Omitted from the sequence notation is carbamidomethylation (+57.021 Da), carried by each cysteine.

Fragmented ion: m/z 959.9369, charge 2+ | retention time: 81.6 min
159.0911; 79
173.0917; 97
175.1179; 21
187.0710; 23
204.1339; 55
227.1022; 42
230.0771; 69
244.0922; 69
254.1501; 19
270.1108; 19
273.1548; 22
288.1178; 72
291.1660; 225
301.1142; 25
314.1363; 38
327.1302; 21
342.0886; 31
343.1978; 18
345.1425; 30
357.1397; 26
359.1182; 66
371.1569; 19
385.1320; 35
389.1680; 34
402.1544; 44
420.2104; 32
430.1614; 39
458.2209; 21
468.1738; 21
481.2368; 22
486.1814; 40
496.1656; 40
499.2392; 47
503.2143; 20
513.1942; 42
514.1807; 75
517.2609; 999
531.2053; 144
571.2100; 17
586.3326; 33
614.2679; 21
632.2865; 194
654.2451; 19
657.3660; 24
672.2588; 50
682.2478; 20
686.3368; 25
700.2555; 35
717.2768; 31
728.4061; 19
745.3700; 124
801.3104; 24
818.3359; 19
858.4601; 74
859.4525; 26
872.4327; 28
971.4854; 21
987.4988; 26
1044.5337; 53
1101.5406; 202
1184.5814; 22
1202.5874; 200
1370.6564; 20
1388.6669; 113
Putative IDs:
- TADNEWTGGEILDPESGK (99%)
PTMs: none
Calculated monoisotopic mass: 1917.8592 Da
Bond coverage: 13 of 17
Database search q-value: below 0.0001
Order not shown by the fragments: T1-A2, N4-E5, G17-K18
Interpreted peaks:
159.0911; 79 (immonium W)
173.0917; 97 (b2)
175.1179; 21 (unknown)
187.0710; 23 (AD internal)
204.1339; 55 (y2)
227.1022; 42 (PE internal)
230.0771; 69 (DN internal)
244.0922; 69 (NE internal)
254.1501; 19 (unknown)
270.1108; 19 (b3-H2O)
273.1548; 22 (y3-H2O)
288.1178; 72 (b3)
291.1660; 225 (y3)
301.1142; 25 (ADN internal)
314.1363; 38 (PES internal)
327.1302; 21 (unknown)
342.0886; 31 (unknown)
343.1978; 18 (unknown)
345.1425; 30 (TGGE internal)
357.1397; 26 (unknown)
359.1182; 66 (DNE internal)
371.1569; 19 (PESG internal)
385.1320; 35 (b4-NH3)
389.1680; 34 (unknown)
402.1544; 44 (unknown)
420.2104; 32 (y4)
430.1614; 39 (unknown)
458.2209; 21 (unknown)
468.1738; 21 (unknown)
481.2368; 22 (unknown)
486.1814; 40 (unknown)
496.1656; 40 (unknown)
499.2392; 47 (unknown)
503.2143; 20 (unknown)
513.1942; 42 (b5-H2O)
514.1807; 75 (b5-NH3)
517.2609; 999 (y5)
531.2053; 144 (b5)
571.2100; 17 (unknown)
586.3326; 33 (unknown)
614.2679; 21 (unknown)
632.2865; 194 (y6)
654.2451; 19 (unknown)
657.3660; 24 (unknown)
672.2588; 50 (unknown)
682.2478; 20 (unknown)
686.3368; 25 (unknown)
700.2555; 35 (b6-NH3)
717.2768; 31 (b6)
728.4061; 19 (unknown)
745.3700; 124 (y7)
801.3104; 24 (b7-NH3)
818.3359; 19 (b7)
858.4601; 74 (y8)
859.4525; 26 (unknown)
872.4327; 28 (unknown)
971.4854; 21 (unknown)
987.4988; 26 (y9)
1044.5337; 53 (unknown)
1101.5406; 202 (y11)
1184.5814; 22 (y12-H2O)
1202.5874; 200 (y12)
1370.6564; 20 (y13-H2O)
1388.6669; 113 (y13)

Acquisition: This one is from Cupriavidus metallidurans CH34. The digest was prepared with trypsin. Spectra were recorded on Orbitrap Exploris 480 using HCD fragmentation.